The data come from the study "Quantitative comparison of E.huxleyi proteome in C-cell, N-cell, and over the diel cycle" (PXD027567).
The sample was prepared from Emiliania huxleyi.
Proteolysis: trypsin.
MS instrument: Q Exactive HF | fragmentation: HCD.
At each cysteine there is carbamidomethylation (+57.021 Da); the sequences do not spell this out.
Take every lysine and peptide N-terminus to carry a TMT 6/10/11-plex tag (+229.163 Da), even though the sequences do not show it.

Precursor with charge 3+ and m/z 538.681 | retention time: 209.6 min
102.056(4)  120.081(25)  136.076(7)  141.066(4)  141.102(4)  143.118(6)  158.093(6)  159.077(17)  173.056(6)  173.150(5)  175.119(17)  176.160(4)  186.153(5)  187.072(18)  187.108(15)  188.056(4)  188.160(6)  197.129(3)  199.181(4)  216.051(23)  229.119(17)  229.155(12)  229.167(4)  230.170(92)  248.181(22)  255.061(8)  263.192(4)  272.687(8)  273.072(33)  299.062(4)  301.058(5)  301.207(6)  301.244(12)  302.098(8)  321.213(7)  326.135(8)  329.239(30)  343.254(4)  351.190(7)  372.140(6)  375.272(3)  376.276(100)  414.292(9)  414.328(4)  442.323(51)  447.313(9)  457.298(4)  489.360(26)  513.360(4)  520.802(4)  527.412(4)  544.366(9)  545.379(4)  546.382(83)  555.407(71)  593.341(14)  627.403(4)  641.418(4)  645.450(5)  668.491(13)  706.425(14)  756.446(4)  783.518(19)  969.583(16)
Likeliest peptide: VLLLDADVGLK (confident, 99%)
Calculated mass: 1613.0169 Da | Share of listed intensity explained: 61% | Protein match: Putative septum site-determining protein MinD (minD, Q4G386) | Neutral mass: 1613.021 Da
Assignments:
102.056(4)(?)  120.081(25)(?)  136.076(7)(?)  141.066(4)(?)  141.102(4)(?)  143.118(6)(?)  158.093(6)(?)  159.077(17)(DA-28 internal)  173.056(6)(?)  173.150(5)(?)  175.119(17)(?)  176.160(4)(?)  186.153(5)(?)  187.072(18)(DA internal)  187.108(15)(?)  188.056(4)(?)  188.160(6)(?)  197.129(3)(?)  199.181(4)(?)  216.051(23)(?)  229.119(17)(LD internal)  229.155(12)(?)  229.167(4)(?)  230.170(92)(intact tag)  248.181(22)(?)  255.061(8)(?)  263.192(4)(?)  272.687(8)(?)  273.072(33)(?)  299.062(4)(?)  301.058(5)(?)  301.207(6)(?)  301.244(12)(a1)  302.098(8)(DAD internal)  321.213(7)(?)  326.135(8)(?)  329.239(30)(b1)  343.254(4)(?)  351.190(7)(?)  372.140(6)(?)  375.272(3)(?)  376.276(100)(y1)  414.292(9)(?)  414.328(4)(a2)  442.323(51)(b2)  447.313(9)(?)  457.298(4)(?)  489.360(26)(y2)  513.360(4)(?)  520.802(4)(?)  527.412(4)(a3)  544.366(9)(?)  545.379(4)(?)  546.382(83)(y3)  555.407(71)(b3)  593.341(14)(?)  627.403(4)(?)  641.418(4)(?)  645.450(5)(y4)  668.491(13)(b4)  706.425(14)(?)  756.446(4)(?)  783.518(19)(b5)  969.583(16)(b7)